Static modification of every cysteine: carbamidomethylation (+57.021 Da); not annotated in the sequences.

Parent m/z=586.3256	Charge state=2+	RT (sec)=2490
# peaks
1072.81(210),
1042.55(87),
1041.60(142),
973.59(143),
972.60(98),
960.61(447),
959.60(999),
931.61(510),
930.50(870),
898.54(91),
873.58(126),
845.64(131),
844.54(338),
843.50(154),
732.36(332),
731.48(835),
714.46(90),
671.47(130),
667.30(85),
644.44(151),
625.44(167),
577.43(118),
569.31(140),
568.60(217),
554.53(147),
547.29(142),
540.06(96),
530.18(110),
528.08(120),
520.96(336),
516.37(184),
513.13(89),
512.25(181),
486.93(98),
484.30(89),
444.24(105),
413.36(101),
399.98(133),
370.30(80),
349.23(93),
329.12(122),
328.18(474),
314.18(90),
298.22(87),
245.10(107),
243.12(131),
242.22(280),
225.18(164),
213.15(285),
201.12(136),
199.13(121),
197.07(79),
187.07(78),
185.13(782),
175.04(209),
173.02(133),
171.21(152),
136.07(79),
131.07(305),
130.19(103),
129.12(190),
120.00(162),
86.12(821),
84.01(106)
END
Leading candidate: VLDLSQNNIR, 99%
Elemental formula: C49H86N16O17
Calculated monoisotopic mass: 1170.6357 Da
Intensity explained: 47%
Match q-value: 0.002
From protein: Leucine rich repeat-containing protein (TGME49_283860, S8GQV9)
Residues: 66-75
Organism: Toxoplasma gondii
Neutral mass: 1170.637 Da
Stretches of unproven order: N7-I9
Labelled peaks:
175.04  y1 +R
516.37  y4 +NNI
644.44  y5 +Q
731.48  y6 +S
844.54  y7 +L
959.60  y8 +D
1072.81  y9 +L
213.15  b2 +VL
328.18  b3 +D
714.46  y6-NH3
185.13  a2
413.36  a4
577.43  prec-H2O^2
86.12  immonium L/I
732.36  y6 13C
845.64  y7 13C
960.61  y8 13C

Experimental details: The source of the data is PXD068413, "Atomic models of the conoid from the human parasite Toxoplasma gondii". Species of origin: Toxoplasma gondii. Cleaved with trypsin. Instrument | Orbitrap Eclipse. Fragment tolerance: 0.5 m/z.